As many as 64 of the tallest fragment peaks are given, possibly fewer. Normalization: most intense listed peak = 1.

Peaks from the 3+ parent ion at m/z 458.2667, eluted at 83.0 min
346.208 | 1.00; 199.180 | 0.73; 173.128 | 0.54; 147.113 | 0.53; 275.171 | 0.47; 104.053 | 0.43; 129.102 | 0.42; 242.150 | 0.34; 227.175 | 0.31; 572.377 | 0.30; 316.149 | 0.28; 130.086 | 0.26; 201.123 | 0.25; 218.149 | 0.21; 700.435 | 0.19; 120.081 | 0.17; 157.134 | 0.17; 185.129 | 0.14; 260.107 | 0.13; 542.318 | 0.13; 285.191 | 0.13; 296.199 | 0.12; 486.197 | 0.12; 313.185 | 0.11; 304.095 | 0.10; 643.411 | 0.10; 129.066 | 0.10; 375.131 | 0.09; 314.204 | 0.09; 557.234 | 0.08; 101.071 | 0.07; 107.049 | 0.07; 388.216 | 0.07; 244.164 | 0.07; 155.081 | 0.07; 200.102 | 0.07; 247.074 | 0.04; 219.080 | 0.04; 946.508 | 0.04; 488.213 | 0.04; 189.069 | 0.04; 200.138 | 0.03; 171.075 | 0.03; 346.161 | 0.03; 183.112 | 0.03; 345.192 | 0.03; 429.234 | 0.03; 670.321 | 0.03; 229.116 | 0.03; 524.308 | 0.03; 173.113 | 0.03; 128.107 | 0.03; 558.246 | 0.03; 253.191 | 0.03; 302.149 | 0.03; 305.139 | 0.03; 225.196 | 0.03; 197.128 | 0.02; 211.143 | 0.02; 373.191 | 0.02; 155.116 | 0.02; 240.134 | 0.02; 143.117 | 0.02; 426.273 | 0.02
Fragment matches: 147.113: y1, 218.149: y2, 275.171: y3, 346.208: y4, 572.377: y6, 643.411: y7, 700.435: y8, 946.508: y10, 227.175: b2, 314.204: b3, 542.318: b5, 129.102: y1-18, 130.086: y1-17, 200.138: y2-18, 201.123: y2-17, 296.199: b3-18, 524.308: b5-18, 199.180: a2, 101.071: GA-28 internal, 129.066: GA internal, 157.134: AL-28 internal, 185.129: AL internal, 189.069: MG internal, 200.102: AGA internal, 219.080: DM-28 internal, 229.116: LD internal, 242.150: GAL internal, 247.074: DM internal, 260.107: MGA internal, 304.095: DMG internal, 313.185: IAGA internal, 316.149: SLD internal, 373.191: MGAL internal, 375.131: DMGA internal, 429.234: LSLD internal, 104.053: imm M
Interpretation: LLSLDMGALIAGAK
Conf.: 0.99
PTMs: none
Formula: C61H109N15O18S
Calculated monoisotopic mass: 1371.7796 Da
Explained intensity: 80%
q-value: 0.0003
Neutral mass: 1371.778 Da
Order not fixed by the main ion series: none

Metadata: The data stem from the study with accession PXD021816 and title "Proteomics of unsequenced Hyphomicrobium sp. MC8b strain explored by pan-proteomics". The origin of the sample is Hyphomicrobium sp. MC8b. Sample conditions: strain: MC8b; material: cells; medium: mineral minimal medium; time: exponential phase; genome: PRJEB40967. The proteins were cleaved with trypsin. Run on Q Exactive HF.